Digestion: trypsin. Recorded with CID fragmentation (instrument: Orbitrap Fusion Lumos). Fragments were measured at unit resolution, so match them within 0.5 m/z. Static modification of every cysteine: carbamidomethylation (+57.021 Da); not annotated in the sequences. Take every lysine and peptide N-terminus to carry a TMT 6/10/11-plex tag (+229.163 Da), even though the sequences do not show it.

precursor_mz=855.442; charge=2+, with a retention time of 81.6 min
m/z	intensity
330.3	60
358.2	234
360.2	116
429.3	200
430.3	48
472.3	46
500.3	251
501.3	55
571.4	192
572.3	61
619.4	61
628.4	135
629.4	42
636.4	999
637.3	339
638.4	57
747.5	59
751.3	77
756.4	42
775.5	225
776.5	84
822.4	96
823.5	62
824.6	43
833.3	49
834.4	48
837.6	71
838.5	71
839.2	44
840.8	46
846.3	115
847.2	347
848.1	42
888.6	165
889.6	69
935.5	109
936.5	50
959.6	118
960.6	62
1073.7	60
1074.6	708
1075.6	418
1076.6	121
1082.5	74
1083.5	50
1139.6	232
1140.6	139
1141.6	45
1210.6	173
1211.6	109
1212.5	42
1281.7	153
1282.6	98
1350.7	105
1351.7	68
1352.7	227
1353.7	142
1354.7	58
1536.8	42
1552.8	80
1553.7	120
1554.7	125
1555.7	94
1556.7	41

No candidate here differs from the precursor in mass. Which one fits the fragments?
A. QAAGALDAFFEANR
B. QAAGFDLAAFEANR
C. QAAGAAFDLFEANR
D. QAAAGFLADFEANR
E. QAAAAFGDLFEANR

It is D, QAAAGFLADFEANR. Matched b and y ions: 12 for A, 10 for B, 13 for C, 20 for D and 13 for E.

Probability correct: 99%
Fragment annotation: 330.3 is a1, 358.2 is b1, 360.2 is y3, 429.3 is b2, 430.3 is b2 13C, 500.3 is b3, 501.3 is b3 13C, 571.4 is b4, 572.3 is b4 13C, 619.4 is y5-NH3, 628.4 is b5, 629.4 is b5 13C, 636.4 is y5, 637.3 is y5 13C, 747.5 is a6, 751.3 is y6, 775.5 is b6, 776.5 is b6 13C, 822.4 is y7, 823.5 is y7 13C, 846.3 is parent-H2O^2, 888.6 is b7, 889.6 is b7 13C, 935.5 is y8, 936.5 is y8 13C, 959.6 is b8, 960.6 is b8 13C, 1074.6 is b9, 1075.6 is b9 13C, 1082.5 is y9, 1083.5 is y9 13C, 1139.6 is y10, 1140.6 is y10 13C, 1210.6 is y11, 1211.6 is y11 13C, 1281.7 is y12, 1282.6 is y12 13C, 1350.7 is b11, 1351.7 is b11 13C, 1352.7 is y13, 1353.7 is y13 13C